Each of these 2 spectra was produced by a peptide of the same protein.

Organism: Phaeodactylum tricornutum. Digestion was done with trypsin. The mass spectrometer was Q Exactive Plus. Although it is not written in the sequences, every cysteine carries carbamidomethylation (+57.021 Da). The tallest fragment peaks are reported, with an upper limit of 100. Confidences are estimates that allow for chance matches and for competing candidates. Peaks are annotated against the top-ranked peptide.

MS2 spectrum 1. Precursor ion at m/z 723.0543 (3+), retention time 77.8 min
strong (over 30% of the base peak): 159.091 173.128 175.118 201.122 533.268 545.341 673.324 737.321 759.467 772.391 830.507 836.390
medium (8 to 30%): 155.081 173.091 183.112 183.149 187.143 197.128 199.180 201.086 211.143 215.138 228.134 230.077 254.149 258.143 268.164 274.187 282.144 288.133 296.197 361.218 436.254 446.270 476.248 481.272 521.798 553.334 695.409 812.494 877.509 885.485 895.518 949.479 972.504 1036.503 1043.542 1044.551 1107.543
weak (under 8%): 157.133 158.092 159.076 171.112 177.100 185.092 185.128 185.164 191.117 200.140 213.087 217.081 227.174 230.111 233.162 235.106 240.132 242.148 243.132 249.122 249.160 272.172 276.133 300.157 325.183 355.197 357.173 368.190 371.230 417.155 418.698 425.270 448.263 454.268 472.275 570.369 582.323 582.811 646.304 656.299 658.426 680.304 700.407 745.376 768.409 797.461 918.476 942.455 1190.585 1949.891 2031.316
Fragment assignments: {"y1 +R": 175.12, "y2 +V": 274.19, "y3 +S": 361.22, "y4 +D": 476.25, "y5 +G": 533.27, "y6 +M[+15.9949]": 680.30, "y7 +G": 737.32, "y8 +V": 836.39, "y8++": 418.70, "y9 +L": 949.48, "y10 +S": 1036.50, "y11 +A": 1107.54, "b2 +VT": 201.12, "b4 +IG": 371.23, "b5 +T": 472.28, "y1-NH3": 158.09, "y4-NH3++": 230.11, "y7-CH4SO": 673.32, "y8-CH4SO": 772.39, "y10-CH4SO": 972.50, "y11-CH4SO": 1043.54, "y19-H2O++": 918.48, "b2-H2O": 183.11, "b3-H2O": 296.20, "b5-H2O": 454.27, "b6-H2O": 553.33, "b10-H2O": 895.52, "a2": 173.13, "internal-VGA": 228.13, "internal-GTV-H2O": 240.13, "internal-GAL": 242.15, "internal-GTV": 258.14, "y11-CH4SO M+1": 1044.55}
Top hit: VTIGTVGALTFASLVGM[+15.9949]GDSVR (secure, 99%)
Probably co-isolated: EAAEM[+15.9949]ILADDNFATIISAVR [z=3] - b2 201.09, y5 545.34, y6 658.43, y7 759.47, y8 830.51

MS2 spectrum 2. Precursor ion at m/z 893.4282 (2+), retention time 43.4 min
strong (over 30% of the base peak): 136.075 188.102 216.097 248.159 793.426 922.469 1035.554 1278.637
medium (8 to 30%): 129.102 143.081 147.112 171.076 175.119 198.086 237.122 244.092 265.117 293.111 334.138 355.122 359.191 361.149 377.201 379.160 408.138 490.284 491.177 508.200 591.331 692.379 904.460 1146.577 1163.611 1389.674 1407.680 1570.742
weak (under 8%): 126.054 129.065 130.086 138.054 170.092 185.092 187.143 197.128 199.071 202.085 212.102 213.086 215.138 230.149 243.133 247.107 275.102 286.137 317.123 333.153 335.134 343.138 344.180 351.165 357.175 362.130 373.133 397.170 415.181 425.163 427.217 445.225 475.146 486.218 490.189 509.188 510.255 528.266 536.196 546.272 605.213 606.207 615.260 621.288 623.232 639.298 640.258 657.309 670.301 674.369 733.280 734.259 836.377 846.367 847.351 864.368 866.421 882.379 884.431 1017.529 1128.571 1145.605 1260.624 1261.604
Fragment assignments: {"y1 +K": 147.11, "y2 +T": 248.16, "y3 +E": 377.20, "y4 +L": 490.28, "y5 +T": 591.33, "y6 +T": 692.38, "y7 +T": 793.43, "y8 +E": 922.47, "y9 +L": 1035.55, "y10 +Q": 1163.61, "y11 +D": 1278.64, "y12 +E": 1407.68, "y13 +Y": 1570.74, "b2 +NT": 216.10, "b3 +Y": 379.16, "b4 +E": 508.20, "b5 +D": 623.23, "b7 +QL": 864.37, "y1-H2O": 129.10, "y1-NH3": 130.09, "y2-H2O": 230.15, "y3-H2O": 359.19, "y6-H2O": 674.37, "y8-H2O": 904.46, "y10-H2O": 1145.61, "y10-NH3": 1146.58, "y11-H2O": 1260.62, "y11-NH3": 1261.60, "y12-H2O": 1389.67, "b2-H2O": 198.09, "b2-NH3": 199.07, "b3-H2O": 361.15, "b3-NH3": 362.13, "b4-H2O": 490.19, "b4-NH3": 491.18, "b5-H2O": 605.21, "b5-NH3": 606.21, "b6-H2O": 733.28, "b6-NH3": 734.26, "b7-H2O": 846.37, "b7-NH3": 847.35, "a2": 188.10, "a3": 351.17, "a7": 836.38, "internal-TL-CO": 187.14, "internal-TL-H2O": 197.13, "internal-TL": 215.14, "internal-TY-CO": 237.12, "internal-LE": 243.13, "internal-DQ": 244.09, "internal-TY-H2O": 247.11, "internal-TY": 265.12, "internal-YE-H2O": 275.10, "internal-YE": 293.11, "internal-LET": 344.18, "internal-EDQ-H2O": 355.12, "internal-DQL": 357.18, "internal-EDQ": 373.13, "internal-YED": 408.14, "internal-LETT": 445.23, "internal-EDQL": 486.22, "internal-TYED": 509.19, "internal-YEDQ": 536.20, "immonium Y": 136.08}
Top hit: NTYEDQLETTTLETK (probable, 90%)

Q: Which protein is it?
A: SAP domain-containing protein (PHATRDRAFT_43037, B7FQE7).

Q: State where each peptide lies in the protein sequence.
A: VTIGTVGALTFASLVGMGDSVR (503-524), NTYEDQLETTTLETK (739-753).

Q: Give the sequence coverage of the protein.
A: 37/1122 residues (3%).